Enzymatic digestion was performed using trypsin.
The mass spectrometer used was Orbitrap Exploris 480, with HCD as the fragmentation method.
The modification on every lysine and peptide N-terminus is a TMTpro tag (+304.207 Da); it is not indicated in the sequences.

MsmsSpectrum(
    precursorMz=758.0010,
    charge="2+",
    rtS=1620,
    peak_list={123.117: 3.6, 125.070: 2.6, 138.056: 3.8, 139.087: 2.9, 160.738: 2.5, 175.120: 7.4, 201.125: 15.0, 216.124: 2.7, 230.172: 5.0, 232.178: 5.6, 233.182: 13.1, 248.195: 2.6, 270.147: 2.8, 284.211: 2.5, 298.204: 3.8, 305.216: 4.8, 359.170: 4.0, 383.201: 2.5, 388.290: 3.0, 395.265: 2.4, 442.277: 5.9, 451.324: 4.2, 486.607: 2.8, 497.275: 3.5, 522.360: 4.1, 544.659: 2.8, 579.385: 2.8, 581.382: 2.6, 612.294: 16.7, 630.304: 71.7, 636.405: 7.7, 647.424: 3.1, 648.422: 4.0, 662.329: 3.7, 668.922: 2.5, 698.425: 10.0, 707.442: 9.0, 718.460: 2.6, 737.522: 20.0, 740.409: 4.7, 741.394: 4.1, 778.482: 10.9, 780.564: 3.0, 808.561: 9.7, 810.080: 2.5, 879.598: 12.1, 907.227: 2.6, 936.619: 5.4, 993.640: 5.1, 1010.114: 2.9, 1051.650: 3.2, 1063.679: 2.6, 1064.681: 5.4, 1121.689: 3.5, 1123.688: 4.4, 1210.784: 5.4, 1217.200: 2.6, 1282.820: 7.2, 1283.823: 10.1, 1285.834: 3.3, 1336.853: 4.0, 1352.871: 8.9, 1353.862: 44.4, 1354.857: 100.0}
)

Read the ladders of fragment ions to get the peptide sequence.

Converting the precursor at m/z 758.0010 (2+) to neutral mass gives 1513.987 Da.

Reading from the C-terminal end, the y series starts at water plus a proton (19.018):
y1 451.324: +432.306 = K(+304.21)
y2 522.360: +71.036 = A
y3 579.385: +57.025 = G
y4 636.405: +57.020 = G
y5 707.442: +71.037 = A
y6 778.482: +71.040 = A
The last y ion falls 736.51 short of MH+, which corresponds to K(+304.21) with the terminal +304.21

Take a proton (1.007) as the start and read the b series from the N-terminus:
b1 737.522: +736.515 = K(+304.21) with the terminal +304.21
b2 808.561: +71.039 = A
b3 879.598: +71.037 = A
b4 936.619: +57.021 = G
b5 993.640: +57.021 = G
b6 1064.681: +71.041 = A
Whole peptide (MH+, less water) minus the last b ion: 432.30 = K(+304.21)

Spectrum assigned to KAAGGAK (calc. 1513.976 Da).

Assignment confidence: very strong, 99%
Peak annotations: 737.522 [b1], 879.598 [b3], 778.482 [y6], 808.561 [b2], 707.442 [y5], 636.405 [y4], 936.619 [b4], 1064.681 [b6], 993.640 [b5], 305.216 [intact tag], 451.324 [y1], 522.360 [y2], 780.564 [a2], 579.385 [y3]